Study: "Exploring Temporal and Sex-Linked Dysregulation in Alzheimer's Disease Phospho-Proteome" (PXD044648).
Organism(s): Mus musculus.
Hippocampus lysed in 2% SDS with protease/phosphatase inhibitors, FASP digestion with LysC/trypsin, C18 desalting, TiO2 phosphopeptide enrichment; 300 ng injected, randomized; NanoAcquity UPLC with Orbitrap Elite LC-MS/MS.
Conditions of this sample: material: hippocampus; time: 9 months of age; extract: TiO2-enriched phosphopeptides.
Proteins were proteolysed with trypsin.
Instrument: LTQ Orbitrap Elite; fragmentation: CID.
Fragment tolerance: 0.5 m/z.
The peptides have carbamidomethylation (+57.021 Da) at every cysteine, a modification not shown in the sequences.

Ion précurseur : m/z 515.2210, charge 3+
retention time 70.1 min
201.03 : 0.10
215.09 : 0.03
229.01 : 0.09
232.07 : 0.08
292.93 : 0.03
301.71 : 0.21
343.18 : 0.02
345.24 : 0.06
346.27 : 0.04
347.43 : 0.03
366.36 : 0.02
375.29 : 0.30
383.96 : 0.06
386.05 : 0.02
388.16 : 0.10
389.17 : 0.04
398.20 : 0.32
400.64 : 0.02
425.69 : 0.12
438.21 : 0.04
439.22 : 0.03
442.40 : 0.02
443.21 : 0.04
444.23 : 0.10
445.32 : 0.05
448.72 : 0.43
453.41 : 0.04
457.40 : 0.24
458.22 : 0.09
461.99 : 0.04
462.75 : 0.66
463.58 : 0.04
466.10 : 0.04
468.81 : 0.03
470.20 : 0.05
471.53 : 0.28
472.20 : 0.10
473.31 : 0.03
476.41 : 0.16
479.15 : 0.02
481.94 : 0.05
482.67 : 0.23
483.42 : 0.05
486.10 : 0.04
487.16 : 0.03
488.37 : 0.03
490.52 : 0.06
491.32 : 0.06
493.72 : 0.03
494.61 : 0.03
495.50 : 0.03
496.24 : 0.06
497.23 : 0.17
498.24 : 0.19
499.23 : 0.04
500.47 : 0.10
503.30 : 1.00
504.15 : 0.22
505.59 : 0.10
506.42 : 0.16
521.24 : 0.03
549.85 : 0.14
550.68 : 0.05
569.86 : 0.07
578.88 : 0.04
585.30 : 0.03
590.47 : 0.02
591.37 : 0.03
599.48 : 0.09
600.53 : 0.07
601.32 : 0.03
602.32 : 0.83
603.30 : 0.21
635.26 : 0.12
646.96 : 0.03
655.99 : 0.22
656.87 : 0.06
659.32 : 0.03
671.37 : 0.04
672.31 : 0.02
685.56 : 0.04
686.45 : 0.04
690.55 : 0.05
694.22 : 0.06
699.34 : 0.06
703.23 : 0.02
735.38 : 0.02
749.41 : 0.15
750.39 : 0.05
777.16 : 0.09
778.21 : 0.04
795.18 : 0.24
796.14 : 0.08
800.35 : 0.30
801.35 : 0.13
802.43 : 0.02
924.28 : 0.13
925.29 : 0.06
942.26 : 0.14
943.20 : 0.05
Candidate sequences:
1) (pyro)-QHSY(ph)DTFVDLQK (confidence 80%)
2) (pyro)-QHS(ph)YDTFVDLQK (confidence 20%)
Positional isomers that this scan does not fully resolve.
Protein's organism: Mus musculus | Neutral mass: 1542.641 Da
Peak annotations (top candidate): {"232.07": "b2-NH3", "301.71": "y5²⁺", "375.29": "y6²⁺", "388.16": "y3", "398.20": "b6²⁺", "425.69": "y7²⁺", "462.75": "b7-H2O²⁺", "471.53": "b7²⁺", "503.30": "y4", "504.15": "y4 isotope", "602.32": "y5", "603.30": "y5 isotope", "635.26": "b10²⁺", "694.22": "b5", "749.41": "y6", "750.39": "y6 isotope", "777.16": "b6-H2O", "795.18": "b6", "796.14": "b6 isotope", "924.28": "b7-H2O", "942.26": "b7", "943.20": "b7 isotope"}